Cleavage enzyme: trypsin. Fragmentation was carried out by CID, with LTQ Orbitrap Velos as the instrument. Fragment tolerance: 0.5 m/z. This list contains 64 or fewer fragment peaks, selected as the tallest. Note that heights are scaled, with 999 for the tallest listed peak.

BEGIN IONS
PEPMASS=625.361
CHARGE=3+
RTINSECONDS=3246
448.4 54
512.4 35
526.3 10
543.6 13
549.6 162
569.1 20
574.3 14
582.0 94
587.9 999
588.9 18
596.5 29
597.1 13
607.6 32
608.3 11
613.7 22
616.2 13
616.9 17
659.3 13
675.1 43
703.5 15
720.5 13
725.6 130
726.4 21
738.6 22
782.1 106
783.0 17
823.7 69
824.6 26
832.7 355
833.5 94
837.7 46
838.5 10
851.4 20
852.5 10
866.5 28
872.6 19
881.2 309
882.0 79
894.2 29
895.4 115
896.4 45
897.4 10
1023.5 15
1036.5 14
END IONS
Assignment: IPTLTIVIKPTDNASYK
Confidence: 0.99
Modifications: none
Elemental formula: C86H144N20O26
Backbone bonds with an ion: 8 of 16
Observed mass: 1873.061 Da
Stretches of unproven order: I6-V7, P10-K17
Fragment assignments: 448.4 -> y(8)^2; 512.4 -> y(9)^2; 582.0 -> y(5) or y(16)-H2O^3; 587.9 -> y(16)^3; 675.1 -> y(12)^2; 725.6 -> y(13)^2; 738.6 -> b(7); 782.1 -> y(14)^2; 832.7 -> y(15)^2; 881.2 -> y(16)^2; 895.4 -> y(8); 896.4 -> y(8) M+1